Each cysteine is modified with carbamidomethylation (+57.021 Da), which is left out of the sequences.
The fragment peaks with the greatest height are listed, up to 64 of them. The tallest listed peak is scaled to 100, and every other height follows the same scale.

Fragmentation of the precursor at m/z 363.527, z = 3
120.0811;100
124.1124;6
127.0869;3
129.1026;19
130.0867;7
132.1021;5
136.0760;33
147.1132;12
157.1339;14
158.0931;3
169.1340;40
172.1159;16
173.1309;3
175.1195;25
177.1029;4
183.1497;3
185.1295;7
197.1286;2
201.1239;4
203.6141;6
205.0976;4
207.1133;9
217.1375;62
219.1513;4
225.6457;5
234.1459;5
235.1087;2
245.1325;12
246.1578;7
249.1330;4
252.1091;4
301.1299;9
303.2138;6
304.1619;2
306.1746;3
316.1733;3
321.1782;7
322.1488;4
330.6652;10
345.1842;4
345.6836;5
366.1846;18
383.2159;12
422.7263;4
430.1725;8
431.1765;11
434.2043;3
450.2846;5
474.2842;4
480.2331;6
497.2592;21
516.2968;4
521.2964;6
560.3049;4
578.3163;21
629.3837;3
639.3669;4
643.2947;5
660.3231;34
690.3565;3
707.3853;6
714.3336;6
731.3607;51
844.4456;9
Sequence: IMLAYNHAR 99%
Chemical formula: C48H77N15O12S; Bonds covered: 7 of 8; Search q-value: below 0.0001; Organism: Bombyx mori; Order not shown by the fragments: I1-M2
Matched peaks:
175.12	y1
246.16	y2
383.22	y3
497.26	y4
249.13	y4^2
660.32	y5
330.67	y5^2
731.36	y6
366.18	y6^2
844.45	y7
422.73	y7^2
245.13	b2
158.09	y1-17
480.23	y4-17
643.29	y5-17
322.15	y5-17^2
714.33	y6-17
217.14	a2
157.13	int LA-28
185.13	int LA
207.11	int AY-28
235.11	int AY
252.11	int NH
136.08	immonium Y

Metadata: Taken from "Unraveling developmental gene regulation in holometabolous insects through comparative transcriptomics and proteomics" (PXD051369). Sample origin: Bombyx mori. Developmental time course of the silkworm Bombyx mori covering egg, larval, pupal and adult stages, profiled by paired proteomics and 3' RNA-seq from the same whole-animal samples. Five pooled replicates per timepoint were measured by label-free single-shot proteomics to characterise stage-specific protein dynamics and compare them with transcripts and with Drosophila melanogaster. Experimental condition: material: whole animal; time: pupa, day 3 post-pupation; stage: pupa. Proteolytic enzyme: trypsin. Recorded with HCD fragmentation (instrument: Orbitrap Exploris 480).